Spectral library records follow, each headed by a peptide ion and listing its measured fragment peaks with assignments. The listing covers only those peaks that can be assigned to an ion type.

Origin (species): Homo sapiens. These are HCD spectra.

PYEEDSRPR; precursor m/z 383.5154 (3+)
(258.1565,100%) [y4^2]
(526.2446,99%) [y8^2]
(444.7128,32%) [y7^2]
(136.0760,27%) [imm. Y]
(233.1289,22%) [a2]
(272.1719,19%) [y2]
(265.1187,12%) [internal-YE-CO]
(380.1904,10%) [y6^2]
(435.7096,9%) [y7-H2O^2]
(175.1195,9%) [y1]
(293.1131,8%) [internal-YE]
(742.3563,8%) [y6-NH3]
(315.6699,7%) [y5^2]
(613.3105,7%) [y5-NH3]
(261.1226,7%) [b2]
(498.2807,6%) [y4-NH3]
(634.2365,5%) [b5]
(515.3054,5%) [y4]
(871.3917,5%) [y7-NH3]
(759.3777,4%) [y6]
(537.1849,4%) [internal-YEED]
(390.1644,4%) [b3]
(517.7308,4%) [y8-NH3^2]
(255.1441,3%) [y2-NH3]
(517.2397,2%) [y8-H2O^2]
Confidence in the match: confident

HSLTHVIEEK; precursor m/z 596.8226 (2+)
(587.8160,100%) [precursor-H2O^2]
(110.0721,67%) [imm. H]
(225.0992,45%) [b2]
(1055.5739,34%) [y9]
(968.5418,29%) [y8]
(338.1828,23%) [b3]
(129.1030,23%) [y1-H2O]
(276.1553,23%) [y2]
(147.1136,19%) [y1]
(917.4890,18%) [b8]
(387.1883,18%) [y3-H2O]
(518.2854,18%) [y4]
(675.3591,18%) [b6]
(788.4451,18%) [b7]
(258.1450,17%) [y2-H2O]
(855.4617,16%) [y7]
(405.2012,15%) [y3]
(459.2470,14%) [b8^2]
(576.2898,13%) [b5]
(528.2948,12%) [y9^2]
(439.2351,10%) [b4]
(421.2234,7%) [b4-H2O]
Confidence in the match: confident